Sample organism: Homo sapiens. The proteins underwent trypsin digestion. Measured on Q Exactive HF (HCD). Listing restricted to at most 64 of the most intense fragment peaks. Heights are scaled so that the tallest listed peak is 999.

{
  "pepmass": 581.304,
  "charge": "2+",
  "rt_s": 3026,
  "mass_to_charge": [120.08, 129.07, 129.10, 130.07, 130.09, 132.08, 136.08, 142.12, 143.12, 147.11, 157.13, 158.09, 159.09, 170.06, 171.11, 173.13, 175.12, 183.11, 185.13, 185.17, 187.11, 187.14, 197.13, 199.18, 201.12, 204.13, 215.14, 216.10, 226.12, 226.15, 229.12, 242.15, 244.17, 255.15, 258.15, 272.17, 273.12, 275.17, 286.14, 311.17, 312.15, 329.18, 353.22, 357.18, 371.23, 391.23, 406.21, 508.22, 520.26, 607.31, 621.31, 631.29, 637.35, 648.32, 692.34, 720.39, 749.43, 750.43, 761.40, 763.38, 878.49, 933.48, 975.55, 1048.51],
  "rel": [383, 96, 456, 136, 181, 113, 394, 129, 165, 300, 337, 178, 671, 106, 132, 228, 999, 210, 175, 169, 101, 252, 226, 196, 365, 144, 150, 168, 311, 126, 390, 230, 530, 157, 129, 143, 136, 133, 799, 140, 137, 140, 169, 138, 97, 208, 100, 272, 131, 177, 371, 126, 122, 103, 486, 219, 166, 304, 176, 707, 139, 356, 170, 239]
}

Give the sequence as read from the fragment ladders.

The precursor appears at m/z 581.304 with charge 2+; its neutral mass is 1160.593 Da.

y series, read from the C-terminus, starting from water plus a proton (19.018):
y1 175.12: +156.10 = R
y? 508.22: +333.10 = a gap that may be M(+15.99) + W (this step gives no order)
y? 621.31: +113.09 = L/I
y? 692.34: +71.03 = A
y? 763.38: +71.04 = A
y? 933.48: +170.10 = a gap that may be A + V, or G + L/I (this step gives no order)
y? 1048.51: +115.03 = D
Going from the last y ion to the whole peptide (MH+): 113.09 = L/I

b ions in order from the N-terminus, measured from a proton (1.007):
b2 229.12: +228.11 = a gap that may be D + L/I, or E + V, or M + P (this step gives no order)
b3 286.14: +57.02 = G

The complement of y 763.38 lies 113.09 from b 286.14: L/I

Together the steps give LDGLAAL(333.10 Da)R, with each open stretch written as its mass. Read L as L or I.

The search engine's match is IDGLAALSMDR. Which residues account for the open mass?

The gap of 333.10 is SMD, calculated 333.099.
The peptide's calculated mass is 1160.586 Da.

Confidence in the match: 99%
Fragment assignments: {"y1": 175.12, "b3": 286.14, "y7": 763.38, "y6": 692.34, "b2": 229.12, "y5": 621.31, "a2": 201.12, "y9": 933.48, "y4": 508.22, "y10": 1048.51, "GLA internal": 242.15, "y1-NH3": 158.09, "DGLA internal": 357.18, "y2-NH3": 273.12, "a3": 258.15}